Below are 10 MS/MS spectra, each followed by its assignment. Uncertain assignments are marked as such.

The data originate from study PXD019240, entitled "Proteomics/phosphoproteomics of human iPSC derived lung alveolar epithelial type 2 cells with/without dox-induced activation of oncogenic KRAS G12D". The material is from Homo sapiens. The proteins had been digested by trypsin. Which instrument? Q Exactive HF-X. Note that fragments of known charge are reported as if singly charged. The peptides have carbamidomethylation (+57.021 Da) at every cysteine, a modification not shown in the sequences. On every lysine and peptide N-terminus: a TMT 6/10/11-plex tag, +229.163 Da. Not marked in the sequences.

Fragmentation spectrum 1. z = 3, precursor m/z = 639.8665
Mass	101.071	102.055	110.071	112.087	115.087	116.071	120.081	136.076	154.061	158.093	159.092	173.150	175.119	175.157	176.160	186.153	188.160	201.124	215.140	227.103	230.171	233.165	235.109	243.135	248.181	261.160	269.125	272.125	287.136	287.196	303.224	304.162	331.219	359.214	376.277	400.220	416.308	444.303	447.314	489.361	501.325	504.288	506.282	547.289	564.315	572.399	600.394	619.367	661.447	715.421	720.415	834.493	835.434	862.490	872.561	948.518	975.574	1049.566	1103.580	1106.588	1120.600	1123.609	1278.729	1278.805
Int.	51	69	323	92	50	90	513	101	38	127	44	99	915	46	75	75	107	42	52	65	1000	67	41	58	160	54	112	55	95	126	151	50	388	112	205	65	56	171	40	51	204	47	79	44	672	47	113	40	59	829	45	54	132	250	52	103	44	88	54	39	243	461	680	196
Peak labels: no assignments
Proposed peptide: not identified
Observed mass: 1916.578 Da

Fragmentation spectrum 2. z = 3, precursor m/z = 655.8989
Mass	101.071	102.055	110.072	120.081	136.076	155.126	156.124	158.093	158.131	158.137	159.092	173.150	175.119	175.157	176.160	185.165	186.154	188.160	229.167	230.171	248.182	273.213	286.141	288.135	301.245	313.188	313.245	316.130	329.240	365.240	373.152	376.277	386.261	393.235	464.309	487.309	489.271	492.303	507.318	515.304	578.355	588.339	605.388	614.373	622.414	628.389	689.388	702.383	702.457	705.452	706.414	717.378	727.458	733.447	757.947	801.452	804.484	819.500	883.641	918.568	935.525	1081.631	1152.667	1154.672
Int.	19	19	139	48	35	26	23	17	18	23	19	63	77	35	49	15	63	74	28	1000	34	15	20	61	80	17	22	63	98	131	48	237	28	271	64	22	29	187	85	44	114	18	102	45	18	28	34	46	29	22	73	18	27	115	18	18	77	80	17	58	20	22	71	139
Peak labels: no assignments
Proposed peptide: no peptide assigned
Observed mass: 1964.675 Da

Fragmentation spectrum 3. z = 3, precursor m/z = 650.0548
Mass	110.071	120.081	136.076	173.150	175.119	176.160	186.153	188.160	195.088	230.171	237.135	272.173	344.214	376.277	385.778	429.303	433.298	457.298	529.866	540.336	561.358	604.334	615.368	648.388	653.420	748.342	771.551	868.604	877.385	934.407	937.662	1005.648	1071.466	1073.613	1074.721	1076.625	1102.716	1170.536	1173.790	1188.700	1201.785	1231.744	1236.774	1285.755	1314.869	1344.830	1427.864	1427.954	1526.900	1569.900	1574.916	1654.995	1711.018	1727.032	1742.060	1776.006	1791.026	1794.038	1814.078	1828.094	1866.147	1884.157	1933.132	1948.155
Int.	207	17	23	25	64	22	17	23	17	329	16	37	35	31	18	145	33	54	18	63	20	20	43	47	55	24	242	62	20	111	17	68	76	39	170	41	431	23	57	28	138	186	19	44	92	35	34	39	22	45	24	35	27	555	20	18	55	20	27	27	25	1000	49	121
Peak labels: y1 +K = 376.277, y2 +G = 433.298, y3 +Q = 561.358, y4 +S = 648.388, y5 +K = 1005.648, y7 +PE = 1231.744, y8 +L = 1344.830, b2 +GG = 344.214, b3 +I = 457.298, b4 +M[Oxidation] = 604.334, y9-CH4SO = 1427.864, b4-CH4SO = 540.336, b5-CH4SO = 653.420, b8-CH4SO = 1236.774, a3 = 429.303, precursor = 1948.155, whole tag = 230.171
Proposed peptide: GGIM[Oxidation]LPEKSQGK - 90%
Precursor mass error: -0.3 ppm; Bonds covered: 9 of 11; Observed mass: 1947.143 Da

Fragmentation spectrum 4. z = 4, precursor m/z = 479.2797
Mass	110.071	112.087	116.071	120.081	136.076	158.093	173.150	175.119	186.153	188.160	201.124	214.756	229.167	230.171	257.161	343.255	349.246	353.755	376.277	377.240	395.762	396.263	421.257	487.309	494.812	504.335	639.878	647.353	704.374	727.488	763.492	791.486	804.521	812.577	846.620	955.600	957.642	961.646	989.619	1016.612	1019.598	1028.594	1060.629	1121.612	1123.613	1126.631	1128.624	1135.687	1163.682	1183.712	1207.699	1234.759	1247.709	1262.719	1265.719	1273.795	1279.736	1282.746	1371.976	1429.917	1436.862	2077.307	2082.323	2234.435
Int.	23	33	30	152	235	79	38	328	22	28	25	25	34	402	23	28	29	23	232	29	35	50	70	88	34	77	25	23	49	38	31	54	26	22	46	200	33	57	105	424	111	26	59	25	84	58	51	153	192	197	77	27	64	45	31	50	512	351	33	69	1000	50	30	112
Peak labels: y1 +K = 376.277, y2 +Q = 504.335, y7 = 1123.613, b3 +M[Oxidation]GK = 791.486, b5 +ID = 1019.598, b7 +ID = 1247.709, y2-NH3 = 487.309, b3-CH4SO = 727.488, b5-CH4SO = 955.600, b7-CH4SO = 1183.712, a3 = 763.492, imm(Y) = 136.076, whole tag = 230.171
Proposed peptide: M[Oxidation]GKIDIDYQK - 90%
Precursor mass error: -0.2 ppm; Bonds covered: 5 of 9; Observed mass: 1913.090 Da

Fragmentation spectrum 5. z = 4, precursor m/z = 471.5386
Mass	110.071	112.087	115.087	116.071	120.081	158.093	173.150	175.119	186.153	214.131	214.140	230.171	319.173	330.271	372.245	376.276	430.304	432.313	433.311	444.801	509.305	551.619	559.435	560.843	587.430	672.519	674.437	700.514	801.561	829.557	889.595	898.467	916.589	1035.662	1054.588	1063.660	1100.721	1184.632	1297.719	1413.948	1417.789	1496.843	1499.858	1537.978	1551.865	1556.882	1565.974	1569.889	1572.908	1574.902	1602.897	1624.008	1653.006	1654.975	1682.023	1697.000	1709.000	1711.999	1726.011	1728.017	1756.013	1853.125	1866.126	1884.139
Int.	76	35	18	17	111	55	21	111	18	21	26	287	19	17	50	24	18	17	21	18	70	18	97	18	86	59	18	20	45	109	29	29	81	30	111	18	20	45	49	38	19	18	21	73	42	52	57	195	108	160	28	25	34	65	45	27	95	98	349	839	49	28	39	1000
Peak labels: y1 +R = 175.119, y3 +SG = 319.173, y8 = 1054.588, b1 +K = 587.430, b2 +I = 700.514, b3 +E = 829.557, b4 +S = 916.589, b5 +F = 1063.660, b6^2+ +G = 560.843, y1-NH3 = 158.093, y2-H2O = 214.131, a1 = 559.435, a2 = 672.519, a3 = 801.561, a5 = 1035.662, imm(R-NH3) = 112.087, imm(F) = 120.081, whole tag = 230.171
Proposed peptide: KIESFGSKSGR - 99%
Precursor mass error: +0.4 ppm; Bonds covered: 8 of 10; Observed mass: 1882.125 Da

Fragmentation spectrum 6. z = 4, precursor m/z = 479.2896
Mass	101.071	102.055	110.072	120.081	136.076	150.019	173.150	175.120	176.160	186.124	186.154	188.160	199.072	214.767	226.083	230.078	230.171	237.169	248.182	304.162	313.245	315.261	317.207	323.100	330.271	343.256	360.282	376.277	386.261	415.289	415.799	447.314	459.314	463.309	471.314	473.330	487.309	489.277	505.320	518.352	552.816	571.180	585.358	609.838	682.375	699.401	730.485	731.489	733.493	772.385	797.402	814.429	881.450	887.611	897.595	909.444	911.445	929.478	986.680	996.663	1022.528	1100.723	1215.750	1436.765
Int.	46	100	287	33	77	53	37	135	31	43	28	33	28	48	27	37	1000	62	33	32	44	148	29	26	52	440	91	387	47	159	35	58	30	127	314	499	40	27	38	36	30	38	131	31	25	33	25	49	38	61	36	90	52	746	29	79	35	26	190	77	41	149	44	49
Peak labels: y1 +K = 376.277, y2 +P = 473.330, y2^2+ = 237.169, y3^2+ +K = 415.799, y4 +G = 887.611, y5 +V = 986.680, y6 +N = 1100.723, y7 +D = 1215.750, b1 +I = 343.256, b2 +Q = 471.314, b3 +N = 585.358, b4 +N = 699.401, b5 +D = 814.429, b4-NH3 = 682.375, b5-NH3 = 797.402, b6-NH3 = 911.445, a1 = 315.261, internal ND = 230.078, internal GK = 415.289, imm(Q) = 101.071, whole tag = 230.171
Proposed peptide: IQNNDNVGKPK - 99%
Precursor mass error: -0.5 ppm; Bonds covered: 10 of 10; Observed mass: 1913.129 Da

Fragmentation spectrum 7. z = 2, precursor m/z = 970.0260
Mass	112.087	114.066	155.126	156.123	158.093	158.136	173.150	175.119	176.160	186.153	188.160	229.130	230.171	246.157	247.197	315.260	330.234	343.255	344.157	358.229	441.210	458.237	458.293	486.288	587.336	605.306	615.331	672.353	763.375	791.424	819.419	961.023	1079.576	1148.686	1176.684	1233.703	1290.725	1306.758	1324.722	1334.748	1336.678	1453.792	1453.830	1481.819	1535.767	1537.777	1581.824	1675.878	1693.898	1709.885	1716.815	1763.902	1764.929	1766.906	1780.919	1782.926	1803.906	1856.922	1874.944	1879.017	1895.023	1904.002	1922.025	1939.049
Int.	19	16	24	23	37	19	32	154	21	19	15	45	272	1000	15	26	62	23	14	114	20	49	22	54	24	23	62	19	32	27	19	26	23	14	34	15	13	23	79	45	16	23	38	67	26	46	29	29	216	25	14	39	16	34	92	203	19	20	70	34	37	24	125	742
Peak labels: y1 +R = 175.119, y2 +A = 246.157, y4 +PD = 458.237, y5 +F = 605.306, y7 +GT = 763.375, y10 +GFK = 1324.722, y12 +QE = 1581.824, y12^2+ = 791.424, b1 +Q = 358.229, b2 +Q = 486.288, b3 +E = 615.331, b4 +G = 672.353, b5 +F = 819.419, b6 +K = 1176.684, b7 +G = 1233.703, b8 +T = 1334.748, b9 +F = 1481.819, b11 +PD = 1693.898, b12 +A = 1764.929, y1-NH3 = 158.093, y2-NH3 = 229.130, y3-NH3 = 344.157, y4-NH3 = 441.210, b11-H2O = 1675.878, a1 = 330.234, a2 = 458.293, a3 = 587.336, a6 = 1148.686, a8 = 1306.758, a9 = 1453.830, precursor-H2O^2+ = 961.023, precursor = 1939.049, imm(R-NH3) = 112.087, whole tag = 230.171
Proposed peptide: QQEGFKGTFPDAR - 99%
Precursor mass error: +0.5 ppm; Bonds covered: 11 of 12; Observed mass: 1938.037 Da

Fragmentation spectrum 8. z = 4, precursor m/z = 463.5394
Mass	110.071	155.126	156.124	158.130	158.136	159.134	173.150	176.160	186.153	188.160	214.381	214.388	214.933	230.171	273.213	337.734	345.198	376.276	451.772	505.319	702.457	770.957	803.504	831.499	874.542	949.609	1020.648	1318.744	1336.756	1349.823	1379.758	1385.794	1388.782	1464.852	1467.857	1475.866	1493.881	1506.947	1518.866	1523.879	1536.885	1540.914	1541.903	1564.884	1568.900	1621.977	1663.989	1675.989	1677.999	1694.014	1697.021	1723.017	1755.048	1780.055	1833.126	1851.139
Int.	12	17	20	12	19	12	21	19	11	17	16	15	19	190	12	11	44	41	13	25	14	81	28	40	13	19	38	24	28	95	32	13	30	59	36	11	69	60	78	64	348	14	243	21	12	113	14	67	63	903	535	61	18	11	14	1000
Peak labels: y1 +K = 376.276, y2 +E = 505.319, y4 +SK = 949.609, y5 +A = 1020.648, y7 +KE = 1506.947, b1 +D = 345.198, b2 +K = 702.457, b3 +E = 831.499, b4^2+ +A = 451.772, b7 +SKE = 1475.866, a3 = 803.504, precursor = 1851.139, whole tag = 230.171
Proposed peptide: DKEASKEK - 90%
Precursor mass error: +0.0 ppm; Bonds covered: 6 of 7; Observed mass: 1850.128 Da

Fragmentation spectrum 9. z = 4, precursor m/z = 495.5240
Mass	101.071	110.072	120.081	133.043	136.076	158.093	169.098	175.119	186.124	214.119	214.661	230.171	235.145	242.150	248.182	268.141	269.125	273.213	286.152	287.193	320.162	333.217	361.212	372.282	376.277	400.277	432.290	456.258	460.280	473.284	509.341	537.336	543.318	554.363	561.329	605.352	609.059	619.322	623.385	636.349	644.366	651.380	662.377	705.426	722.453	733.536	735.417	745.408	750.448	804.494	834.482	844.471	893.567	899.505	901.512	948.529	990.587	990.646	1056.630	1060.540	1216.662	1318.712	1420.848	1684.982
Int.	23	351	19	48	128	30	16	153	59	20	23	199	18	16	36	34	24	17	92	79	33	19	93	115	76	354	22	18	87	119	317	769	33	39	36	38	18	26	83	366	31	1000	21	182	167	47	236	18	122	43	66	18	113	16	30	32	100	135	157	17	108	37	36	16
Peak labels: y1 +K = 376.277, y2 +K = 733.536, y3 +C = 893.567, y4 +Y = 1056.630, y5 +C = 1216.662, b1 +M = 361.212, b2 +V = 460.280, b3 +T = 561.329, b4 +T = 662.377, b3-H2O = 543.318, b4-H2O = 644.366, b5-H2O = 745.408, a1 = 333.217, a2 = 432.290, imm(C(cam)) = 133.043, imm(Y) = 136.076, whole tag = 230.171
Proposed peptide: MVTTTCYCKK - 90%
Precursor mass error: +0.5 ppm; Bonds covered: 9 of 9; Observed mass: 1978.067 Da

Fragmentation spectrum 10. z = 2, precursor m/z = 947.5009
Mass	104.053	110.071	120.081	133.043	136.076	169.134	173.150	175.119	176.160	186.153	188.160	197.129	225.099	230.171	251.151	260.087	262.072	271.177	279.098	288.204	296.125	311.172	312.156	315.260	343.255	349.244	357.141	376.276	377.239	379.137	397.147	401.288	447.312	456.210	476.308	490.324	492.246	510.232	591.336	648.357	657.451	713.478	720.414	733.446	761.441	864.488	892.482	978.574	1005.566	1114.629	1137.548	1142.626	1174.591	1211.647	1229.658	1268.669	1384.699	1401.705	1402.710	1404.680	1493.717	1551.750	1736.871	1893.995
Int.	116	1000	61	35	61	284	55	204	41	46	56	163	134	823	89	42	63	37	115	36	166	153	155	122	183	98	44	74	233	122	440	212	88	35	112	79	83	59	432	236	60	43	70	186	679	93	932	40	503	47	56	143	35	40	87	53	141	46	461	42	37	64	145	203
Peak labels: y1 +R = 175.119, y2 +L = 288.204, y3 +I = 401.288, y9 = 1174.591, y11 +TE = 1404.680, y12 +F = 1551.750, b1 +L = 343.255, b2 +F = 490.324, b4 +TE = 720.414, b7 +CQE = 1137.548, b10 +QLD = 1493.717, y2-NH3 = 271.177, a1 = 315.260, precursor = 1893.995, imm(F) = 120.081, imm(C(cam)) = 133.043, whole tag = 230.171
Proposed peptide: LFTECQEQLDILR - 90%
Precursor mass error: +0.2 ppm; Bonds covered: 7 of 12; Observed mass: 1892.987 Da